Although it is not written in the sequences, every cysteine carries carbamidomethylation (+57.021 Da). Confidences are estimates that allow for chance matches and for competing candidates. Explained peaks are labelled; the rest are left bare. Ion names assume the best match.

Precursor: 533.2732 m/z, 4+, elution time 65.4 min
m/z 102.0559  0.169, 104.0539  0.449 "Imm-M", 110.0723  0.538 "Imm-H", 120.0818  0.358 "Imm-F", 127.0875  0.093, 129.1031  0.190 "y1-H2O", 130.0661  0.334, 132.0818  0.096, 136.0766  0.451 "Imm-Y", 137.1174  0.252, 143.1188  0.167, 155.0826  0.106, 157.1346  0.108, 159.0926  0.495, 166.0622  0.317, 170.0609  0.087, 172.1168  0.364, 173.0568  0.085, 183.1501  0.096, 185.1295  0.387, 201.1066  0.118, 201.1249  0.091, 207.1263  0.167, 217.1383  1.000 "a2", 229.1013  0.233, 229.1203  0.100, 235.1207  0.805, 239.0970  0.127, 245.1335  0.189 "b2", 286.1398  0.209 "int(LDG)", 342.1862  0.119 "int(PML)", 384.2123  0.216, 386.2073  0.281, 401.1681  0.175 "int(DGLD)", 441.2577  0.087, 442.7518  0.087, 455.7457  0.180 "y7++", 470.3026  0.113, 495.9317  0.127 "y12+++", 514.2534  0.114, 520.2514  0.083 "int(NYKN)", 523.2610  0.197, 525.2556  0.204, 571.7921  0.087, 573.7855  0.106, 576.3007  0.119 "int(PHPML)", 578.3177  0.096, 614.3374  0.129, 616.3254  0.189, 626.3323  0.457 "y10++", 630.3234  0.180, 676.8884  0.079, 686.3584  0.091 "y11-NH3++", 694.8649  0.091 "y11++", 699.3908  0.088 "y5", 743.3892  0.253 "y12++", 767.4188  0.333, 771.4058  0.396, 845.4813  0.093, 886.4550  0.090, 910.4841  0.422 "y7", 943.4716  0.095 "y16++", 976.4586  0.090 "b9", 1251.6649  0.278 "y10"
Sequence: MLDGLDPHPMLPNYKNFK
Probability: 0.90
Monoisotopic mass: 2129.0438 Da
Error: +9.3 ppm
Share of listed intensity explained: 43%
Order taken from the database: M1-L2, D3-D6, M10-L11, P12-N13, Y14-K18

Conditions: Source organism: Homo sapiens. The sample: extract: whole proteome; method: triplex SILAC (light/medium/heavy), basic reversed-phase fractionation, Q Exactive; silac mix: light DMSO, medium lenalidomide 1 uM, heavy lenalidomide 10 uM; fraction: 22. Proteins were proteolysed with trypsin. For these spectra the fragmentation method was HCD.